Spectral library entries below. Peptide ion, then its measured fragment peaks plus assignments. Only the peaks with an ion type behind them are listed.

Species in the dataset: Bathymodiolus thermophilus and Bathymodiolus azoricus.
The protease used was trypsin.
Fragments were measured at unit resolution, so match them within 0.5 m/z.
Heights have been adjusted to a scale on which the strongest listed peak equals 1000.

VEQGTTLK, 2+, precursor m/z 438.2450
<pre>
147.17 / 13 y1
201.12 / 246 a2
229.13 / 427 b2
324.24 / 63 y6(2+)
357.22 / 101 b3
358.30 / 13 b3 iso1
361.21 / 29 y3
388.95 / 31 y7(2+)
429.50 / 309 p-18(2+)
519.29 / 270 y5
520.29 / 63 y5 iso1
630.38 / 74 y6-17
631.37 / 23 y6-17 iso1
647.42 / 1000 y6
648.40 / 288 y6 iso1
729.45 / 25 b7
776.46 / 91 y7
777.42 / 23 y7 iso1
</pre>
Match confidence: 0.99

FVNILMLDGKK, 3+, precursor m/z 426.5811
<pre>
219.18 / 172 a2
247.17 / 78 b2
280.86 / 24 y5(2+)
402.97 / 38 y7(2+)
447.36 / 45 y4
459.49 / 37 y8(2+)
474.43 / 22 b4
516.47 / 1000 y9(2+)
560.36 / 46 y5
561.36 / 13 y5 iso1
566.02 / 212 y10(2+)
587.38 / 33 b5
691.46 / 31 y6
692.42 / 10 y6 iso1
804.60 / 29 y7
</pre>
Match confidence: 0.99